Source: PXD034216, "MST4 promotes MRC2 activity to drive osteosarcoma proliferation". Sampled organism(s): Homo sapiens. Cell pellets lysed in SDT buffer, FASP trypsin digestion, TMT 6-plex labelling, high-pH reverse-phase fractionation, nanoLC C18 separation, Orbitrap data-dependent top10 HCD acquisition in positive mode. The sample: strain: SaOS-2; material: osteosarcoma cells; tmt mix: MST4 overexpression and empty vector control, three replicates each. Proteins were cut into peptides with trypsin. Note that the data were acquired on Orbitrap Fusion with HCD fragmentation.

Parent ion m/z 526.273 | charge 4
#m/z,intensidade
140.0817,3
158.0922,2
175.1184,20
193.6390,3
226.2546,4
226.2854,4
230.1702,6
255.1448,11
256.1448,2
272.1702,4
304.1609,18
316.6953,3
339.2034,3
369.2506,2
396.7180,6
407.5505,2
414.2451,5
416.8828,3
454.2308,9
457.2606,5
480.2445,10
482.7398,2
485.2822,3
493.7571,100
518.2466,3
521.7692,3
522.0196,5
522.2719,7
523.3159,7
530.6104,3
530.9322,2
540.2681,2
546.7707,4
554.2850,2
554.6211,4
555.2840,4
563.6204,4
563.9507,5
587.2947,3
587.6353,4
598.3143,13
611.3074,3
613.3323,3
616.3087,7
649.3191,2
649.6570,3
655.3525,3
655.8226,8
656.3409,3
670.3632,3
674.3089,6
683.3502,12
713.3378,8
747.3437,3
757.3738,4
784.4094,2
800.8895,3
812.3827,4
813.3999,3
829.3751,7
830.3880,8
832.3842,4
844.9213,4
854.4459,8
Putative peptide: [TMT6plex]-RPGHDDGQRPSGGAAAAPR - 99%
Mods: a TMT 6/10/11-plex tag on the N-terminus
Molecular formula: C83[13C]4H141N32[15N]O28
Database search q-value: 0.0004
Protein: Tumor suppressor ARF (CDKN2A, Q8N726)
Residues: 63-81
Species: Homo sapiens
Precursor neutral mass: 2101.063 Da
Assignments: 158.0922 [y1-NH3]; 175.1184 [y1]; 193.6390 [b1^2+]; 230.1702 [cleaved tag]; 255.1448 [y2-NH3]; 272.1702 [y2]; 339.2034 [b4^2+]; 396.7180 [b5^2+]; 414.2451 [y4]; 416.8828 [b9^3+]; 454.2308 [b6^2+]; 482.7398 [b7^2+]; 485.2822 [y5]; 521.7692 [parent-H2O^4+]; 522.0196 [parent-NH3^4+]; 522.2719 [parent-NH3^4+ M+1]; 523.3159 [b3-NH3]; 546.7707 [b8^2+]; 563.6204 [b15^3+]; 563.9507 [b15^3+ M+1]; 587.2947 [b16^3+]; 598.3143 [y13^2+]; 613.3323 [y7]; 616.3087 [b9-NH3^2+]; 655.8226 [y14^2+]; 670.3632 [y8]; 713.3378 [y15^2+]; 800.8895 [b14-NH3^2+]; 844.9213 [b15^2+]; 854.4459 [y10]